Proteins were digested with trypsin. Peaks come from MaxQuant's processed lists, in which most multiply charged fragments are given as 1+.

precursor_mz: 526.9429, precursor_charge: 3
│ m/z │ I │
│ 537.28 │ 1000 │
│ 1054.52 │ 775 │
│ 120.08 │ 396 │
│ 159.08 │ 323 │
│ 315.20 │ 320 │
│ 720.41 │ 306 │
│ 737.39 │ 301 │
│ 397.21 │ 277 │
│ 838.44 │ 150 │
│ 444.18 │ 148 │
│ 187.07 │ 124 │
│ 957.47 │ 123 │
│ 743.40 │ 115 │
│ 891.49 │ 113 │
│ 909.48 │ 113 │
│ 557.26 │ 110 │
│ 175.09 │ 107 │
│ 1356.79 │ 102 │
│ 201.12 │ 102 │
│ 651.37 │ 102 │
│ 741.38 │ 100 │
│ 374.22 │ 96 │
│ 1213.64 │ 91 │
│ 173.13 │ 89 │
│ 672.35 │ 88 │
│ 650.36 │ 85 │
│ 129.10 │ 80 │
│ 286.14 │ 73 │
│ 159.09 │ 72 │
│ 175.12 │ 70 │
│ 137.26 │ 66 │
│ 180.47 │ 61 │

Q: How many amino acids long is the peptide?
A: 14 residues in total.

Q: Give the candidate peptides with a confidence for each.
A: DAEQILATSLYQAR, confident

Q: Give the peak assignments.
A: 159.08 (a2+) | 173.13 (SL-CO internal) | 175.12 (y1+) | 187.07 (b2+) | 201.12 (SL internal) | 374.22 (y3+) | 444.18 (b4+) | 537.28 (y4+) | 557.26 (b5+) | 650.36 (y5+) | 737.39 (y6+) | 741.38 (b7+) | 838.44 (y7+) | 909.48 (y8+)

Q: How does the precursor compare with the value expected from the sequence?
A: The error is +1.2 ppm relative to the theoretical m/z of 526.9423.

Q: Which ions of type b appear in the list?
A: b2, b4, b5 and b7.

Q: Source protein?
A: Mediator of RNA polymerase II transcription subunit 4 (LOC118269572, A0A2H1VEK9, Spodoptera frugiperda), residues 96 to 109 (not unique: other genes encoding it, 1).